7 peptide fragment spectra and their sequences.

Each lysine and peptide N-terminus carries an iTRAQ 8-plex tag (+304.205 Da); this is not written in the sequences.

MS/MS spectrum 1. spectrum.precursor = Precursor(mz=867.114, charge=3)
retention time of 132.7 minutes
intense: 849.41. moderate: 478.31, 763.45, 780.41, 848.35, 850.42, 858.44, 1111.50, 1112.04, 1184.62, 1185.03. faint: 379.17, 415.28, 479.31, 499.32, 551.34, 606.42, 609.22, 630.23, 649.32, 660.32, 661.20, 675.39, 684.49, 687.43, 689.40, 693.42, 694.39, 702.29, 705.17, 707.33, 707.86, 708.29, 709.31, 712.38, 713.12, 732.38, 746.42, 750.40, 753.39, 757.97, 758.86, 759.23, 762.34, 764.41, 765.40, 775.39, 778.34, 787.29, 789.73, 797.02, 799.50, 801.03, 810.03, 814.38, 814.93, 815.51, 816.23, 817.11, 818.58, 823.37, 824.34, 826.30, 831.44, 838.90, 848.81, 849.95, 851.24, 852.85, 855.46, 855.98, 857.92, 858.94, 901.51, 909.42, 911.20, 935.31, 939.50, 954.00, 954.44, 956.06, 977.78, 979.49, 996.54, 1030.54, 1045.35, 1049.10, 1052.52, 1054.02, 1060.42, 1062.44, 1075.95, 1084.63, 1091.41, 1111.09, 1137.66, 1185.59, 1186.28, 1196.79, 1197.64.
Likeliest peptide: LSFTSVGSITSGYSQSSQVFGR
Certainty: very likely
Matched intensity: 18%
Bond coverage: 9 of 21
Protein's organism: Homo sapiens
Peak annotations: b19++ 1111.50, y7-NH3 763.45, b20++ 1184.62, y4 478.31, y7 780.41, y3 379.17, y7-NH3 iso1 764.41, b4 753.39, y5 606.42, b6 939.50, y4 iso1 479.31, b9 1196.79, b7 996.54

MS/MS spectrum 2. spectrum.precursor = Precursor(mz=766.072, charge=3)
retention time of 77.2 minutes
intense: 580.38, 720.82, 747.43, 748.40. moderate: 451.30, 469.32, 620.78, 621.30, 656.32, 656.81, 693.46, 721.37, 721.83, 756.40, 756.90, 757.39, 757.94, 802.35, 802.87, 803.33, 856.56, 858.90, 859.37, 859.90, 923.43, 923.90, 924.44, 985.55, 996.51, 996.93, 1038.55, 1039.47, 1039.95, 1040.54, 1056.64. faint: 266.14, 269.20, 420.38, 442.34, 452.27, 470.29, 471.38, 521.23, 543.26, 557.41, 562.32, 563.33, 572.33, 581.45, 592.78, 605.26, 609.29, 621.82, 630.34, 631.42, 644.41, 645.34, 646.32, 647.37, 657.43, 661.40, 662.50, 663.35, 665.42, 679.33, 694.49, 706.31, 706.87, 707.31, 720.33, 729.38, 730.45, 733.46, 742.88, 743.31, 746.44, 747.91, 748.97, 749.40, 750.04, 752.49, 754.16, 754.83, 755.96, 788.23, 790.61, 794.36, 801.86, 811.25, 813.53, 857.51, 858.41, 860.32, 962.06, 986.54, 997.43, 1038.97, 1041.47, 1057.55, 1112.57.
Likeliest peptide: GHENVEAAQAEYIEK
Certainty: near certain
Matched intensity: 35%
Bond coverage: 8 of 14
Protein's organism: Homo sapiens
Peak annotations: b11++ 720.82, y2 580.38, b12++ 802.35, b13++ 858.90, b14++ 923.43, y4 856.56, y3 693.46, b10++ 656.32, y1 451.30, b9++ 621.30, y5 985.55, y6-H2O 1038.55, y6 1056.64, y4 iso1 857.51, y3 iso1 694.49, y2 iso1 581.45, y5 iso1 986.54, b8 1112.57, y2-H2O 562.32, y1 iso1 452.27, y6 iso1 1057.55, b7++ 521.23

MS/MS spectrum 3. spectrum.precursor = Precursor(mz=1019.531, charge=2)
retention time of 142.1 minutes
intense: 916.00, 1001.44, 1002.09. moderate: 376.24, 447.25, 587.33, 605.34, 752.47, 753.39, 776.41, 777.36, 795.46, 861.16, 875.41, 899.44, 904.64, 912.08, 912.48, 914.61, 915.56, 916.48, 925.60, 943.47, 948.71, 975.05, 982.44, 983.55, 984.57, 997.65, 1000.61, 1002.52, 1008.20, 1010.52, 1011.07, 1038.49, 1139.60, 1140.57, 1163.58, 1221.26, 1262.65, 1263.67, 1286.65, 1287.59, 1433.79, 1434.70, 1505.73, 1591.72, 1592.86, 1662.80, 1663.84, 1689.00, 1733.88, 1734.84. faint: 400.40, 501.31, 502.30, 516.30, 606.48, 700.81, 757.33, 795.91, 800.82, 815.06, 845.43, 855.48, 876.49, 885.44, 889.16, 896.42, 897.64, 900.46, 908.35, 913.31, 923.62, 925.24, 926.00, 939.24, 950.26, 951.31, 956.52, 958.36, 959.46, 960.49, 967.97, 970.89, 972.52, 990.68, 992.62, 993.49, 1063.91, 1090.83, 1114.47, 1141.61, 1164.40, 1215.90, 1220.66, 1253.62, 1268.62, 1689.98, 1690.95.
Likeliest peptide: AASAFFTYVSLSQEGR
Certainty: near certain
Matched intensity: 35%
Bond coverage: 8 of 15
Protein's organism: Homo sapiens
Peak annotations: prec-H2O++ 1010.52, b7 1000.61, y12 1433.79, y7 776.41, y10 1139.60, b6 899.44, b1 376.24, y14 1591.72, y8 875.41, y9 1038.49, y10 iso1 1140.57, y11 1286.65, b9 1262.65, b4 605.34, b7-H2O 982.44, b5 752.47, y15 1662.80, b9 iso1 1263.67, y12 iso1 1434.70, b7-H2O iso1 983.55, y14 iso1 1592.86, y7 iso1 777.36, b2 447.25, b4-H2O 587.33, b8 1163.58, b6 iso1 900.46, y8 iso1 876.49, a7 972.52, y11-H2O 1268.62, b8 iso1 1164.40, b3-H2O 516.30, b4 iso1 606.48

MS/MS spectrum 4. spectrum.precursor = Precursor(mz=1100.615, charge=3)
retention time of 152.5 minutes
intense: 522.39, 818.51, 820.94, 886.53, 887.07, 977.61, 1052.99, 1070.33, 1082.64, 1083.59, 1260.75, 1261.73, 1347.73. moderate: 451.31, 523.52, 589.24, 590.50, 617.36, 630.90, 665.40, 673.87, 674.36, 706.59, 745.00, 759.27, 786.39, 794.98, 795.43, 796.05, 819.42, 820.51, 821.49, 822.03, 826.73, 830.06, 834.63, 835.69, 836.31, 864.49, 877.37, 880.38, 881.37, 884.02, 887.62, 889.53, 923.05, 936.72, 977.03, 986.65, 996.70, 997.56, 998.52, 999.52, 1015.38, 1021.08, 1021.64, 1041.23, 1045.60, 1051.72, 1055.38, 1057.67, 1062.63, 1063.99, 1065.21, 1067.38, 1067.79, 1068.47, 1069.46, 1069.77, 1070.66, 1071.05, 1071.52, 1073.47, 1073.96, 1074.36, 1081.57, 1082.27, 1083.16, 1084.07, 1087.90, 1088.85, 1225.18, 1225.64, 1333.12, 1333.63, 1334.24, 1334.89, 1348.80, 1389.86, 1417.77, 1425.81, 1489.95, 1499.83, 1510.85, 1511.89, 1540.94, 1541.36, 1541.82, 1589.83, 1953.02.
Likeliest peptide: VSVVEPGNFIAATSLYSPESIQAIAK
Certainty: very likely
Matched intensity: 34%
Bond coverage: 12 of 25
Protein's organism: Homo sapiens
Peak annotations: y9 1260.75, y9 iso1 1261.73, y10 1347.73, b15-H2O++ 886.53, y2 522.39, b5 818.51, y1 451.31, y5 834.63, y10 iso1 1348.80, b14-H2O++ 830.06, y11 1510.85, b16++ 977.03, b23++ 1333.63, y11 iso1 1511.89, b16 1953.02, y9++ 630.90, b13++ 795.43, y3-H2O or b9++ 617.36, y2 iso1 523.52, y4 706.59, b24++ 1389.86, b11 1417.77, y10++ or b10++ 674.36, b5 iso1 819.42, b3 590.50, y5 iso1 835.69, b13 1589.83

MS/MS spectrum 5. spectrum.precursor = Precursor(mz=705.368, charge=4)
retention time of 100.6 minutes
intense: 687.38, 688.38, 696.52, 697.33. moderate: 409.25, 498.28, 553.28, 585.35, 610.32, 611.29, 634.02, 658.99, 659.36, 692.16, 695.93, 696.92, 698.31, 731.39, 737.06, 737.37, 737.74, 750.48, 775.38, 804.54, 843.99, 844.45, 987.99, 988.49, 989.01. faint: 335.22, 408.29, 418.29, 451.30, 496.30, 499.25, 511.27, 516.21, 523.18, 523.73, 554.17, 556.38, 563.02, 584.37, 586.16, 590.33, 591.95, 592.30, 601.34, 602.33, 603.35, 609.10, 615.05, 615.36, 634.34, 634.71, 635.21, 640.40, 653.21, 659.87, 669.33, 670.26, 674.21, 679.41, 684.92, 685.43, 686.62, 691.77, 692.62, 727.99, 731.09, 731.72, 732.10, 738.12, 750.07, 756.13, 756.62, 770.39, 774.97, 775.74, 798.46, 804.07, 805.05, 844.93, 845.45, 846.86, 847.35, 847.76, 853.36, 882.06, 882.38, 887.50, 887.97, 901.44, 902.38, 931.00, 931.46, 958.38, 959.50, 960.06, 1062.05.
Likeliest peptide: ISSSKGSLGGGFSSGGFSGGSFSR
Certainty: near certain
Matched intensity: 18%
Bond coverage: 13 of 23
Protein's organism: Homo sapiens
Peak annotations: y6 610.32, b16++ 987.99, b12++ 843.99, y5 553.28, y6 iso1 611.29, y3 409.25, b15++ 959.50, b8++ 684.92, b13++ 887.97, b3 or y6-H2O 592.30, y9 901.44, y4 496.30, b14++ 931.00, y10 958.38, y13++ 640.40, y5 iso1 554.17, y9 iso1 902.38, b1 418.29, b4 679.41

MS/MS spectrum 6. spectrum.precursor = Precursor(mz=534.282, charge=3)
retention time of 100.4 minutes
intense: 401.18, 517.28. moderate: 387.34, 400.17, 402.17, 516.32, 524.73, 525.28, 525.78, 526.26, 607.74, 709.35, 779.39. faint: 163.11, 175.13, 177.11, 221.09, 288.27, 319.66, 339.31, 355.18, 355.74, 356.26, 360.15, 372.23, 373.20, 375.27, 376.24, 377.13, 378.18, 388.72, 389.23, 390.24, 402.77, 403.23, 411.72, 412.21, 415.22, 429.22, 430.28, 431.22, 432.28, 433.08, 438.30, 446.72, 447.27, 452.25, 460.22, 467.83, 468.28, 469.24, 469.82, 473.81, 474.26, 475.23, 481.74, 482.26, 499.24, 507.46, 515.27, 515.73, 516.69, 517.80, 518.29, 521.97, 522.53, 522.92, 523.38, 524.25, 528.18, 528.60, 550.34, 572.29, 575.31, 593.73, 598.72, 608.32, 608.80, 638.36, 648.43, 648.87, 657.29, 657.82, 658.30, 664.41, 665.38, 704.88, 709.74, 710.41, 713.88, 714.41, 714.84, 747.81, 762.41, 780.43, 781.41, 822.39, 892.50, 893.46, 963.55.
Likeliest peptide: M[Oxidation]ADALDNYVIR
Certainty: very likely
Matched intensity: 37%
Bond coverage: 10 of 10
Protein's organism: Homo sapiens
Peak annotations: b7-H2O++ 517.28, y6 779.39, b8++ 607.74, y3 387.34, b4 709.35, b10++ 713.88, b9++ 657.29, b5++ 411.72, y2 288.27, y6 iso1 780.43, y5 664.41, b1 452.25, b5 822.39, y4 550.34, y1 175.13, y8++ 482.26, y7 892.50, b2 523.38, b3 638.36, y5 iso1 665.38, y7 iso1 893.46

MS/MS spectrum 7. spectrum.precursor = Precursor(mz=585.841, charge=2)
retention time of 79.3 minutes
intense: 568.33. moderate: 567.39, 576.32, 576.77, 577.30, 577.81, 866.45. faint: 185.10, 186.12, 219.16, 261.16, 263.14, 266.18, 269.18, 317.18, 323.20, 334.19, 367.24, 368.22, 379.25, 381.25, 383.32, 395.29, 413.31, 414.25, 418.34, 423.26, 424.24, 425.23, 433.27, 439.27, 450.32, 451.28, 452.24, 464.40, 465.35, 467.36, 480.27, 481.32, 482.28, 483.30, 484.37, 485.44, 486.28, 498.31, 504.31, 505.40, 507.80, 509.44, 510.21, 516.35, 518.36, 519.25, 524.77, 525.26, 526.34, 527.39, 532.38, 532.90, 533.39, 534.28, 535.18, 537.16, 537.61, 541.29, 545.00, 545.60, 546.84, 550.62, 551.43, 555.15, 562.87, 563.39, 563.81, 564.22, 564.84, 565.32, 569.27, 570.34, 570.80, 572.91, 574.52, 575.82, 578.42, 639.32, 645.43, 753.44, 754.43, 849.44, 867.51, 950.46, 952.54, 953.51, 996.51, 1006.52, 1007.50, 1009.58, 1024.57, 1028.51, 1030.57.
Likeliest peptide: LNISYTR
Certainty: very likely
Matched intensity: 11%
Bond coverage: 3 of 6
Protein's organism: Homo sapiens
Peak annotations: prec-H2O++ 576.77, b1 418.34, y6 753.44, y6 iso1 754.43, y4 526.34, y3 439.27, y4 iso1 527.39

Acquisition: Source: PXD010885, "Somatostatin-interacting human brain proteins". In terms of species, the sample is from Homo sapiens. The sample: material: brain frontal lobe extract; clinical group: non-dementia postmortem; extract: streptavidin affinity capture eluate with biotinylated somatostatin peptide baits; mixed baits: SST28, SST14, SST14Δ7–10 control. Proteins were subjected to digestion with trypsin. The instrument in this experiment was Orbitrap Fusion ETD; ions were fragmented by CID. Fragment masses are of low resolution, good to about 0.5 m/z.